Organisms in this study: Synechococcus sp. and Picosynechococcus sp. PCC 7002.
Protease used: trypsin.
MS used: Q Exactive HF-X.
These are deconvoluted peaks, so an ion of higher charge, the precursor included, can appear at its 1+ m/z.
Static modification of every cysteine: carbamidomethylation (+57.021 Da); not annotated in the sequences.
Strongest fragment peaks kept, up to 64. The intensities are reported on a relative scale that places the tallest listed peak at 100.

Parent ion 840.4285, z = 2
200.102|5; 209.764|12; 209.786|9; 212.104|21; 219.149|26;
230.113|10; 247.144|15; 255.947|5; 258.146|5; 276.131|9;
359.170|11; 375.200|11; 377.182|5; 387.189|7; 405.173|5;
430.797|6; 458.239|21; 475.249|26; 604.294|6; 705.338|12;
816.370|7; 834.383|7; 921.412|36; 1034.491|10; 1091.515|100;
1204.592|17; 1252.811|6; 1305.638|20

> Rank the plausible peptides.
VFQTIGLSETEAQEK (99%)

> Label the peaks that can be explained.
200.10 AQ internal | 212.10 QT-H2O internal | 219.15 a2 | 230.11 QT internal | 247.14 b2 | 258.15 y2-H2O | 276.13 FQ internal | 359.17 FQT-H2O internal | 375.20 b3 | 377.18 FQT internal | 387.19 y3-NH3 | 458.24 b4-H2O | 475.25 y4 | 604.29 y5 | 705.34 y6 | 816.37 y7-H2O | 834.38 y7 | 921.41 y8 | 1034.49 y9 | 1091.52 y10 | 1204.59 y11 | 1305.64 y12

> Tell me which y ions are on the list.
y4, y5, y6, y7, y8, y9, y10, y11 and y12.

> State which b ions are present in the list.
b2 and b3.

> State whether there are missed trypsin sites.
No, none.

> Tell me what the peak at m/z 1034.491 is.
The peak at m/z 1034.491 comes from y9, that is, the last 9 residues (LSETEAQEK), charge 1+.